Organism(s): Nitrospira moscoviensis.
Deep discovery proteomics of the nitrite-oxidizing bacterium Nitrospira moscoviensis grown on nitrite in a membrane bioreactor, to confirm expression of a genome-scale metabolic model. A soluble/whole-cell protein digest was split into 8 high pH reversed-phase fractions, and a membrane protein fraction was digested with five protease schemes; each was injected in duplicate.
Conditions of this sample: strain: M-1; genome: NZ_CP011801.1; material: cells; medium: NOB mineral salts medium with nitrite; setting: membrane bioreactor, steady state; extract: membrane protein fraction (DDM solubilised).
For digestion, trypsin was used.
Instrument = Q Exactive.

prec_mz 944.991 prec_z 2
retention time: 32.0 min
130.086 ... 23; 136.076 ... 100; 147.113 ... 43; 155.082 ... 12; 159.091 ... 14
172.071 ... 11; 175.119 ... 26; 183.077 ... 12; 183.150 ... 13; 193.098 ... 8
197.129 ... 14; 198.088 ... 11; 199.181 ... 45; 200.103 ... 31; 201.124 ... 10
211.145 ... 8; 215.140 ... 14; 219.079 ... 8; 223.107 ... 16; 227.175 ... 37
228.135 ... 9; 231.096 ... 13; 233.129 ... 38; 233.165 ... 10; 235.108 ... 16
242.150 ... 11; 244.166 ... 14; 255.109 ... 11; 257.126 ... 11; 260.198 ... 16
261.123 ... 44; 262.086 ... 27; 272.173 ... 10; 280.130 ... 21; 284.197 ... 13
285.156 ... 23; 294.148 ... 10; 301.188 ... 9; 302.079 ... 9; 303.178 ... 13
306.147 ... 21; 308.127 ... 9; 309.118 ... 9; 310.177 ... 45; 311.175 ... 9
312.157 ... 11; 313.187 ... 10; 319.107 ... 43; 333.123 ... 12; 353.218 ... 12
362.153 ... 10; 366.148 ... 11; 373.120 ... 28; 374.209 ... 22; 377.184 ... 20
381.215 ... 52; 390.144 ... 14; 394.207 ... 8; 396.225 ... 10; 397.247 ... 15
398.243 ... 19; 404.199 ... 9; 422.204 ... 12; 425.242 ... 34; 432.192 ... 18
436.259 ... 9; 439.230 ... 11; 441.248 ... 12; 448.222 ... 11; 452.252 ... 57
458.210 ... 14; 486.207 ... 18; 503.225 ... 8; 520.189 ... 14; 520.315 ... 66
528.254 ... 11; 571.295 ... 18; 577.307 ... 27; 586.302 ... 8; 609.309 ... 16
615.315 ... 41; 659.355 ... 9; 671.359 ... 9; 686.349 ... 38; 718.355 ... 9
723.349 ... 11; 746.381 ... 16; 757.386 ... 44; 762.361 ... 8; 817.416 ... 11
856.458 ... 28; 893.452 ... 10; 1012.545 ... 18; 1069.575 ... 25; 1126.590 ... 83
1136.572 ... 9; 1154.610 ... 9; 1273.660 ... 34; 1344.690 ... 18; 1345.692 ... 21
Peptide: ILGNM(ox)AFGGGVVAAYAAYK (high)
Chemical formula: C87H133N21O24S; Calculated mass: 1887.9553 Da; Share of listed intensity explained: 50%; Observed mass: 1887.967 Da
Peak labels: immonium Y 136.08; y12 1126.59; y4 452.25; y3 381.22; a2 199.18; y2 310.18; y7 757.39; int. GNM(ox) 319.11; y1 147.11; y5 615.32; y6 686.35; b2 227.18; y13 1273.66; y8 856.46; y11 1069.58; y1-NH3 130.09; int. LGN 285.16; int. AAY 306.15; y14 isotope 1345.69; int. AAYA 377.18; b4 398.24; int. LGNM(ox) 432.19; y14 1344.69; y10 1012.55; y15 2+ 746.38; int. GNM(ox)A 390.14; b3 284.20; int. NM(ox)A 333.12; int. GGG 172.07; int. VAA 242.15; int. M(ox)AF 366.15; b5-NH3 528.25; int. GGVV 313.19